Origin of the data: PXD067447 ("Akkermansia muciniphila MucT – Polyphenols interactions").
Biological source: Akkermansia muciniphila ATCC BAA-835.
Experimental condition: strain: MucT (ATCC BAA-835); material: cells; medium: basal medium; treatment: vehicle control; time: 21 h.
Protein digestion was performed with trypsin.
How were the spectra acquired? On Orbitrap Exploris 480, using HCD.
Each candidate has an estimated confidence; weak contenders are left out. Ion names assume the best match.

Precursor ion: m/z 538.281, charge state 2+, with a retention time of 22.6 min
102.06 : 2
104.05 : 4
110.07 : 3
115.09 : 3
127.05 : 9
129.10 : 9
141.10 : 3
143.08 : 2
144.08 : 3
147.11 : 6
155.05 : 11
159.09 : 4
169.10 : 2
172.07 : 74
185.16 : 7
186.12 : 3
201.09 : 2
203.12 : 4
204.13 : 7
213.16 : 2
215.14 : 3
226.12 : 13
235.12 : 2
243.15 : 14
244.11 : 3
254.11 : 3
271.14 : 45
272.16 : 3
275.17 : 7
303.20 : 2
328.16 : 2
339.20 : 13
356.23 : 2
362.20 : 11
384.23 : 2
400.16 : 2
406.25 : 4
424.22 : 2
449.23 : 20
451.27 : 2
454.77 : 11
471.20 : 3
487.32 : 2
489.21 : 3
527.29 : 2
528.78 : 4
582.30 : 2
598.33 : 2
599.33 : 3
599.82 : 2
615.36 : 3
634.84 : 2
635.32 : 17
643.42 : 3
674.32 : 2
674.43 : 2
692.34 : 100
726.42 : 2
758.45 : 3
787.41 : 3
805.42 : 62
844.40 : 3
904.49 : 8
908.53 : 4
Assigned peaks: y1 147.11; y2 204.13; y3 275.17; y4 362.20; y5 449.23; y6 635.32; y7 692.34; y8 805.42; y9 904.49; b2 172.07; b3 271.14; b4 384.23; y1-H2O 129.10; y2-H2O 186.12; y7-H2O 674.32; y8-H2O 787.41; b2-NH3 155.05; b3-NH3 254.11; b5-NH3 424.22; a2 144.08; a3 243.15; a4 356.23; internal-VI-CO 185.16; internal-VI 213.16; internal-GW 244.11; imm. W 159.09
Proposed sequence: GNVIGWSSAGK
Confidence: 99%
Mods: none
Elemental formula: C47H74N14O15
Monoisotopic mass: 1074.5458 Da
Backbone bonds with an ion: 9 of 10
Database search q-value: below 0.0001
From protein: Small ribosomal subunit protein uS11 (rpsK, B2UNG4)
Protein positions: 93-103
Organism: Akkermansia muciniphila